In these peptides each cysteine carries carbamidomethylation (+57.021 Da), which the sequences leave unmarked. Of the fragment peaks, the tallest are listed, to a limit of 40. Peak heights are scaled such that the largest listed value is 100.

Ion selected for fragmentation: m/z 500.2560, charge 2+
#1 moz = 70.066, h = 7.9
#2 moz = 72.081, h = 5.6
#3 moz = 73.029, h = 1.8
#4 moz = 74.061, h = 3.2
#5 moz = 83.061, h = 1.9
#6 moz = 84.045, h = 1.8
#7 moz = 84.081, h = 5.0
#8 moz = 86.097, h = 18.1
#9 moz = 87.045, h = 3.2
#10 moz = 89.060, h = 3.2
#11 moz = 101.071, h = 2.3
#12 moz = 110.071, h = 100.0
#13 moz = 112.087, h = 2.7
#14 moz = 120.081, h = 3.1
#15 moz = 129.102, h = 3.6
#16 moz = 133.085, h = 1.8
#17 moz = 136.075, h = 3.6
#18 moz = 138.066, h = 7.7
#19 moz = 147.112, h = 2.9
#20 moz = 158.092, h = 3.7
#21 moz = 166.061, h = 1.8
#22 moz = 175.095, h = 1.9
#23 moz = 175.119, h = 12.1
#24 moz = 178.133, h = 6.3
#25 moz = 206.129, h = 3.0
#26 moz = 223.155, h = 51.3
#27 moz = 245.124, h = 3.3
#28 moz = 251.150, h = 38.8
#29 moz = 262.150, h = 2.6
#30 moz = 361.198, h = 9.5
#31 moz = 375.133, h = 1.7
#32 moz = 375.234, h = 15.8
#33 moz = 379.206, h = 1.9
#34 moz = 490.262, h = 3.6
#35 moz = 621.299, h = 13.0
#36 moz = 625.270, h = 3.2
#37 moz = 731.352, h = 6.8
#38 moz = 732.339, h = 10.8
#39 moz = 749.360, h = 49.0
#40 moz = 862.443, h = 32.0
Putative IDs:
  HLQMDLSR: 99%
Formula: C41H70N14O13S
Calculated monoisotopic mass: 998.4967 Da
Bonds covered: 7 of 7
Measured neutral mass: 998.497 Da
Residues whose order the peaks leave open: none
Fragment assignments:
y1	175.119
y2	262.150
y3	375.234
y4	490.262
y5	621.299
y6	749.360
y7	862.443
b2	251.150
b3	379.206
b5	625.270
y1-NH3	158.092
y2-NH3	245.124
y6-H2O	731.352
y6-NH3	732.339
b3-H2O	361.198
a2	223.155
int. QMD	375.133
immonium Q-NH3	84.045
immonium L/I	86.097
immonium Q	101.071
immonium H	110.071
immonium R-NH3	112.087

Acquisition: The study's record names Anaerostipes caccae and Pseudoramibacter alactolyticus. Sample details: material: cells; time: mid-exponential phase. Digestion enzyme: trypsin. Fragment spectra were generated by HCD and measured on Q Exactive.